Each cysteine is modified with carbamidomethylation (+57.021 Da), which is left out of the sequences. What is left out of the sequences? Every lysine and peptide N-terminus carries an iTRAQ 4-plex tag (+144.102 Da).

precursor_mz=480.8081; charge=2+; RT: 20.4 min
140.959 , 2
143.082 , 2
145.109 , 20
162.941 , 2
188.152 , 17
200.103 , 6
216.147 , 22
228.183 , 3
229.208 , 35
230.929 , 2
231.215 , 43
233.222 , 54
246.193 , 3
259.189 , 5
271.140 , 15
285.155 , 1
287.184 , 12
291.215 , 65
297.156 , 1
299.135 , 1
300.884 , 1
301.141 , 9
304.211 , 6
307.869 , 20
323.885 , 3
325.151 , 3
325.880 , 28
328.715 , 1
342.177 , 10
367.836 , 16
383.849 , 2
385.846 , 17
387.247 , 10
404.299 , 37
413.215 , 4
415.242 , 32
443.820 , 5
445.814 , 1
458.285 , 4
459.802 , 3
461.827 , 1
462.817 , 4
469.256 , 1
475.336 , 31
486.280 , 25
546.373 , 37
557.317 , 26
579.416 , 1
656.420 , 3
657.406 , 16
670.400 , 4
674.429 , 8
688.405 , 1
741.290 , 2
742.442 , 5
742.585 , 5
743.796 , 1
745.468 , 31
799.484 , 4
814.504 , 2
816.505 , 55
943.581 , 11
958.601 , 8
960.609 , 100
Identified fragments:
y1 +K	291.215
y2 +I	404.299
y3 +A	475.336
y4 +A	546.373
y5 +Q	674.429
y6 +A	745.468
b1 +A	216.147
b2 +A	287.184
b3 +Q	415.242
b4 +A	486.280
b5 +A	557.317
b6 +I	670.400
y5-NH3	657.406
b4-NH3	469.256
a1	188.152
a2	259.189
a3	387.247
a4	458.285
precursor	960.609
internal AA	143.082
internal AQ	200.103
internal AQA	271.140
internal AQAA	342.177
whole tag	145.109
Proposed sequence: AAQAAIK - 99%
Mods: only the fixed ones | Cleavages seen: 6 of 6 | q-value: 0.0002 | Order taken from the database: none

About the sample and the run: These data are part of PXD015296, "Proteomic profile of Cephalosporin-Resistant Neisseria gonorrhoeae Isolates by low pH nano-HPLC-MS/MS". Taxonomy: Neisseria gonorrhoeae. Sample details: material: cells; medium: GC agar; time: 20 h growth; extract: whole-cell lysate, tryptic peptides; itraq channels: reference strain ATCC 49226 (114) and three cephalosporin-resistant clinical isolates (115, 116, 117). The protease used was trypsin. Measurements were performed with Q Exactive as the instrument.